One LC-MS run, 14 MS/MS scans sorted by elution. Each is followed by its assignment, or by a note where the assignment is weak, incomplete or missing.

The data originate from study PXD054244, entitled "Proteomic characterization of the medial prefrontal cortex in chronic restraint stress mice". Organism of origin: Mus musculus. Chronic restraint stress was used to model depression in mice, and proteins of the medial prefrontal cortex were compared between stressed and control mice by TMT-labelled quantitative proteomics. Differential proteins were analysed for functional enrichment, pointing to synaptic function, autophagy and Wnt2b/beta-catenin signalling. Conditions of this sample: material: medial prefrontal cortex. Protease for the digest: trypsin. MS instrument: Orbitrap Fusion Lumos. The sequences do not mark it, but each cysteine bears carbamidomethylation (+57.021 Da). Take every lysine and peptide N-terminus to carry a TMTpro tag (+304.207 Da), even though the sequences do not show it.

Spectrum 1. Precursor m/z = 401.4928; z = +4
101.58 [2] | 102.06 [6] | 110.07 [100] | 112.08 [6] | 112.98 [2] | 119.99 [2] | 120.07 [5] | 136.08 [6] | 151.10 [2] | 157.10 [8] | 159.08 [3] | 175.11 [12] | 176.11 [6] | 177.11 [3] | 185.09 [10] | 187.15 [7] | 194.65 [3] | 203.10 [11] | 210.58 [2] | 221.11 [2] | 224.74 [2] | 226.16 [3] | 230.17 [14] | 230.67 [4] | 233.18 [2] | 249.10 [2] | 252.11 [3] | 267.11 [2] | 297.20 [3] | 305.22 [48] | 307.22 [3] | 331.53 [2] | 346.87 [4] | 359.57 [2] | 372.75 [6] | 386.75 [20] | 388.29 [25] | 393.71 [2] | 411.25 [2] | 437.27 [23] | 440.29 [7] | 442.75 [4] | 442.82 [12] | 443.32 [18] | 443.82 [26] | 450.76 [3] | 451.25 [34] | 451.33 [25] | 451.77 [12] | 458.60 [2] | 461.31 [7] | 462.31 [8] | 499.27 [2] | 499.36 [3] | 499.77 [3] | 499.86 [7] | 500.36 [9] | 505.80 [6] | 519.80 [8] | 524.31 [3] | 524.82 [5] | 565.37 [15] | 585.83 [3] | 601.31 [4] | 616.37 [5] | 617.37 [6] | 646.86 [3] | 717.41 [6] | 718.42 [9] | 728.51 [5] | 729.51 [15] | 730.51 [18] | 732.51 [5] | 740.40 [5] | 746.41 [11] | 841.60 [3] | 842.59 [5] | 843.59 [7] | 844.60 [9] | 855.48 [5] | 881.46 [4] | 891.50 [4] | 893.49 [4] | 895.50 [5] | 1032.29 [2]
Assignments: none
Top hit: no peptide assigned

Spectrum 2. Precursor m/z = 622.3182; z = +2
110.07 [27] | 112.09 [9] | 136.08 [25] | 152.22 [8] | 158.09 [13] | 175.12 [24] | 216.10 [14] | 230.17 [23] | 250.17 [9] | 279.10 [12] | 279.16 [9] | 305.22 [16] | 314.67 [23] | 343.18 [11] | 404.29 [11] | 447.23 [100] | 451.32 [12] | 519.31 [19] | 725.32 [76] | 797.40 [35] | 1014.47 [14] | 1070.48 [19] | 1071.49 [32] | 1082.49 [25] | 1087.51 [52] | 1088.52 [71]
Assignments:
  175.12 y1
  447.23 y4
  725.32 y6
  404.29 b1
  519.31 b2
  797.40 b4
  158.09 y1-NH3
  343.18 y3-NH3
  216.10 int. SQ
  279.10 int. DY
  112.09 immonium R-NH3
  136.08 immonium Y
  305.22 whole tag
Top hit: VDYDSQGR
Conf.: tentative, 60%
Alternative assignments: none

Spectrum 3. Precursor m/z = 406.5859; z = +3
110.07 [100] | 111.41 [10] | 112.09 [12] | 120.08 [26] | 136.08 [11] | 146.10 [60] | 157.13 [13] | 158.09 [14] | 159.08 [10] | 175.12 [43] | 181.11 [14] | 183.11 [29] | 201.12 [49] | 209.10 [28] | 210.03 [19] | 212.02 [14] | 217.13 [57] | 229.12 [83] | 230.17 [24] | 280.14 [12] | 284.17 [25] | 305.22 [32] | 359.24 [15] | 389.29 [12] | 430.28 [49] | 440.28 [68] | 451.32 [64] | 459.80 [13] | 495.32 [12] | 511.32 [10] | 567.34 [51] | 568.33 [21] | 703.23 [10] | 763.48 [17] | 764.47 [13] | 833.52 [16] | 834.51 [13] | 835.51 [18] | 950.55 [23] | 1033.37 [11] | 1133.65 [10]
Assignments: none
Top hit: unknown

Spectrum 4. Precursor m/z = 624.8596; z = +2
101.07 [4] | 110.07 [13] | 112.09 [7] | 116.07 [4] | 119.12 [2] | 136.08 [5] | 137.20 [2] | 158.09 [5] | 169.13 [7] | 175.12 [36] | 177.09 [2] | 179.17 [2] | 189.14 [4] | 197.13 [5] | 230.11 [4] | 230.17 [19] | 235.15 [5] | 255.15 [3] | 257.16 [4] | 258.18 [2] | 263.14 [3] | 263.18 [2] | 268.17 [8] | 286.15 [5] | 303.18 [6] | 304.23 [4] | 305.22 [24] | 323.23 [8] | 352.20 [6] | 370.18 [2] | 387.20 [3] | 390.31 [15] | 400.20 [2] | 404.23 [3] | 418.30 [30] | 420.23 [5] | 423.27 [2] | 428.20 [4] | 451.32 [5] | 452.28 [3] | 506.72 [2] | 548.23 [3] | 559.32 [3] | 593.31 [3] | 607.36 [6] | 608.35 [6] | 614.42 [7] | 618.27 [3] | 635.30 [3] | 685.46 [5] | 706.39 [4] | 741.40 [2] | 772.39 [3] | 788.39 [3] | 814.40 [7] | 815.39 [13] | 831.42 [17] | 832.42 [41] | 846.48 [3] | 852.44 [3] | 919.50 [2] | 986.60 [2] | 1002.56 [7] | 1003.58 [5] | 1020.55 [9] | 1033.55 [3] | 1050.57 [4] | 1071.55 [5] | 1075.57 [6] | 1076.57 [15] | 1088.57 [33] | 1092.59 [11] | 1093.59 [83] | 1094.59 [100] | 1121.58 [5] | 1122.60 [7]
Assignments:
  175.12 y1
  303.18 y2
  404.23 y3
  635.30 y5
  831.42 y7
  418.30 b1
  614.42 b3
  685.46 b4
  158.09 y1-NH3
  286.15 y2-NH3
  387.20 y3-NH3
  618.27 y5-NH3
  814.40 y7-NH3
  390.31 a1
  268.17 int. PVA
  428.20 int. PVAC
  101.07 immonium Q
  112.09 immonium R-NH3
  305.22 whole tag
Top hit: LPVACTQR
Conf.: fairly confident, 85%
Alternative assignments: none

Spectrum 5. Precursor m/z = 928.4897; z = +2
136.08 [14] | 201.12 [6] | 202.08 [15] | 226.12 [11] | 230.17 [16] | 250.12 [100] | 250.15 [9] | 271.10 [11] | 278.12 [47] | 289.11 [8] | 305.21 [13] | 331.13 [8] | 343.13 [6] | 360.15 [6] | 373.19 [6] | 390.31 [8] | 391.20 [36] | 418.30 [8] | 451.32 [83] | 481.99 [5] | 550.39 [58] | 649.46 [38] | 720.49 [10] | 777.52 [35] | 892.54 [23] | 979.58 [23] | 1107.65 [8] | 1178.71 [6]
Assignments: none
Top hit: no peptide assigned

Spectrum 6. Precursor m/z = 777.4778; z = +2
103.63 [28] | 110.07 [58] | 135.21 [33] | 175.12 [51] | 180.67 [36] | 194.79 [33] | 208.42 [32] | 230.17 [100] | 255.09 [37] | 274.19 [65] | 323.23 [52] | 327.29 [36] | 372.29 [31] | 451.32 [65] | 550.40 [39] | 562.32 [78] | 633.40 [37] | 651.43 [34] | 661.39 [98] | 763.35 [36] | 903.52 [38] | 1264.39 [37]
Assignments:
  451.32 y1
  550.40 y2
  651.43 y3
  562.32 b2
  661.39 b3
  903.52 b5
  633.40 a3
Top hit: EQVLETVK
Conf.: leaning, 75%
Alternative assignments: none

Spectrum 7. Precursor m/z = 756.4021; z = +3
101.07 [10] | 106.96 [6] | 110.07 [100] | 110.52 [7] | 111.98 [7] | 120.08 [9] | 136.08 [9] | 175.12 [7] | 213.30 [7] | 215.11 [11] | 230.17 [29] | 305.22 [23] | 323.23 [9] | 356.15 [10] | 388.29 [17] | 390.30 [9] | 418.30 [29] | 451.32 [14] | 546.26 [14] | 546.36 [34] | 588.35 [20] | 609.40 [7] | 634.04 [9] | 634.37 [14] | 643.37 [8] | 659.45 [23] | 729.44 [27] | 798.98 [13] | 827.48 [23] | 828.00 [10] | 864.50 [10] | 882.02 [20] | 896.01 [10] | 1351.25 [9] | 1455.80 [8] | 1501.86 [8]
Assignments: none
Top hit: unassigned

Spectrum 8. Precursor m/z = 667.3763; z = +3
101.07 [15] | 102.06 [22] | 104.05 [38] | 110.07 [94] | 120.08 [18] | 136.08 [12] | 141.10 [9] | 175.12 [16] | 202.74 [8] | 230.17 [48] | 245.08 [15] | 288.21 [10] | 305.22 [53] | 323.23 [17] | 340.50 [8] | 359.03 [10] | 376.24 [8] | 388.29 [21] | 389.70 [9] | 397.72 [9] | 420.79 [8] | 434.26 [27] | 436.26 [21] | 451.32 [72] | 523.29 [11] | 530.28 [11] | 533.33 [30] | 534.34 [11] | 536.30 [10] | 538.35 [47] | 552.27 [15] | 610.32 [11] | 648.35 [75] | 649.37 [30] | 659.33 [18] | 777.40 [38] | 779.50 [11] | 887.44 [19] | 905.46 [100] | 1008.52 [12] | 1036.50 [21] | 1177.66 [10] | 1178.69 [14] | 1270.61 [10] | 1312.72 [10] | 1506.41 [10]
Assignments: none
Top hit: no reliable match

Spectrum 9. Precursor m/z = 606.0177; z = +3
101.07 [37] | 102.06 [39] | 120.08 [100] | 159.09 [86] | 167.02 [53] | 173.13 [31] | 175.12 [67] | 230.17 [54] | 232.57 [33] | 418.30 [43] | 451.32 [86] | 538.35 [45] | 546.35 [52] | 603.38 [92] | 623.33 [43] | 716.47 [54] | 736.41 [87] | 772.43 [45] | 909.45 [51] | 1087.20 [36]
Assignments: none
Top hit: unidentified

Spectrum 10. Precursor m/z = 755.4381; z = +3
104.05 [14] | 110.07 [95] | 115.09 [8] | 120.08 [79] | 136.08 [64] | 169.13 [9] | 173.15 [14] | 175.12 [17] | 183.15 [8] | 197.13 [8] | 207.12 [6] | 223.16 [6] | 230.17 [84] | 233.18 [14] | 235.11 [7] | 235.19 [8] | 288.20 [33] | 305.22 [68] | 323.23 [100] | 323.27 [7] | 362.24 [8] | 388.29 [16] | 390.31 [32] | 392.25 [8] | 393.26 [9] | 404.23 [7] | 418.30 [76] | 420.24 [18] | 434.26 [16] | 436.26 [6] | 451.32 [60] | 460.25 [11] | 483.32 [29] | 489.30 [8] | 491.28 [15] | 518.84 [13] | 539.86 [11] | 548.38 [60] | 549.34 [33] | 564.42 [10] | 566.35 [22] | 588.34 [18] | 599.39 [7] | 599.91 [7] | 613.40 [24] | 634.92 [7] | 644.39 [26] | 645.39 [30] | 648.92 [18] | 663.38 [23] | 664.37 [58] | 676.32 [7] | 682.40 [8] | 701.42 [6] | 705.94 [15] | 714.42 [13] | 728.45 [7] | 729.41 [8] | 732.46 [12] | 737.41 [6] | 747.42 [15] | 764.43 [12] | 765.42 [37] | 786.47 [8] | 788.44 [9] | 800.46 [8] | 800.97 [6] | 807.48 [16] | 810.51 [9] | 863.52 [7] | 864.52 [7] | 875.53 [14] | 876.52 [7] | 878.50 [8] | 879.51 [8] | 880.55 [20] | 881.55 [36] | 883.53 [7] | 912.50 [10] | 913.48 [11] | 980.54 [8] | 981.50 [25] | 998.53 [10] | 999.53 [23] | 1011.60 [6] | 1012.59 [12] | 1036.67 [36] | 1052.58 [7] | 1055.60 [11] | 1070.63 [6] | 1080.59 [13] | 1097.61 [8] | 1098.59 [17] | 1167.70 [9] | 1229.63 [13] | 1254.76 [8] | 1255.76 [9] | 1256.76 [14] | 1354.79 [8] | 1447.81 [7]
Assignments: none
Top hit: none found

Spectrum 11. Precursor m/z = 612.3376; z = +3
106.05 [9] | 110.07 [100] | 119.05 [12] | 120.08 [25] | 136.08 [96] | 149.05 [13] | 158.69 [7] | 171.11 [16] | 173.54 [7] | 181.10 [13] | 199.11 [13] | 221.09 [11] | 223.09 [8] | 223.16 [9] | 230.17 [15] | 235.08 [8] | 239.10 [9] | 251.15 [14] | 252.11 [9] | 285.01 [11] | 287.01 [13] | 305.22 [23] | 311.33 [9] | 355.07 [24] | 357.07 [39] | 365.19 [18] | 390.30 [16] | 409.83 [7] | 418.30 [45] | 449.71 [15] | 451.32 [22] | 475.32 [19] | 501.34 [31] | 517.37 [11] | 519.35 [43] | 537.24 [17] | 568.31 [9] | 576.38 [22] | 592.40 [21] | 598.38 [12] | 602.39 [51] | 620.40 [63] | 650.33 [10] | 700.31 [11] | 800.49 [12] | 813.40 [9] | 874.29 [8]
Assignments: none
Top hit: not identified

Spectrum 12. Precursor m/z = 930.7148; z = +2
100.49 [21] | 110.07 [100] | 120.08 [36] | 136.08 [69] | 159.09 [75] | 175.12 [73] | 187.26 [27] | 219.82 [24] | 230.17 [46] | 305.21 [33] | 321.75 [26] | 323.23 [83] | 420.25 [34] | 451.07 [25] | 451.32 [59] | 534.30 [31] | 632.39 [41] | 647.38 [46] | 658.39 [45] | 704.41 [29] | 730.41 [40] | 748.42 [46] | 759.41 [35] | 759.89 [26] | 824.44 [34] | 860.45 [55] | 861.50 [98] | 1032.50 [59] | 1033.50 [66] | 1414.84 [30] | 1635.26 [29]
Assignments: none
Top hit: unknown

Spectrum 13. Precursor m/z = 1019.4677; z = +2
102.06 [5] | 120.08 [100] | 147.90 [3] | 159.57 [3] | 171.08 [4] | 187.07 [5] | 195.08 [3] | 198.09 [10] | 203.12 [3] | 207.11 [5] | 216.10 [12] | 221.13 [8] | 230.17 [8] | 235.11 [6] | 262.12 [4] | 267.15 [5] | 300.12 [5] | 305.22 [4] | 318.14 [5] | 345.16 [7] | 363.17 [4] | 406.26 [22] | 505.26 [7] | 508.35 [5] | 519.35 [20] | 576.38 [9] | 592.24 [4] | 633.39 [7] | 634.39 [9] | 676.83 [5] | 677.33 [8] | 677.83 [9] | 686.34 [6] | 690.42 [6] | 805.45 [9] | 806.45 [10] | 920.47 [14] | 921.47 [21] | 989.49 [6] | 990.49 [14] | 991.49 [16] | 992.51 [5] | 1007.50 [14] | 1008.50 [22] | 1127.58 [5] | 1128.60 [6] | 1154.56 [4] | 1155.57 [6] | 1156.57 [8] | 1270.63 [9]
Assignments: none
Top hit: no confident match

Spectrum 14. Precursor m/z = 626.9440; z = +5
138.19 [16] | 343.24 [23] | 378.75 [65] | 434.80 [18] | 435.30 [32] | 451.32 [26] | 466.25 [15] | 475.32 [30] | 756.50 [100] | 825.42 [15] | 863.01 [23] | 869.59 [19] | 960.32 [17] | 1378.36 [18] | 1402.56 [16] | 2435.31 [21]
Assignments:
  451.32 y1
  756.50 b5
  869.59 b6
Top hit: LLAPGIDRM(ox)SCVSHQDNNTLHK
Conf.: tentative, 55%
Alternative assignments: WTECLWGIDPASYESFKK as its M+1 isotope - doubtful, 10%
More than one peptide fits the precursor and some of the fragments.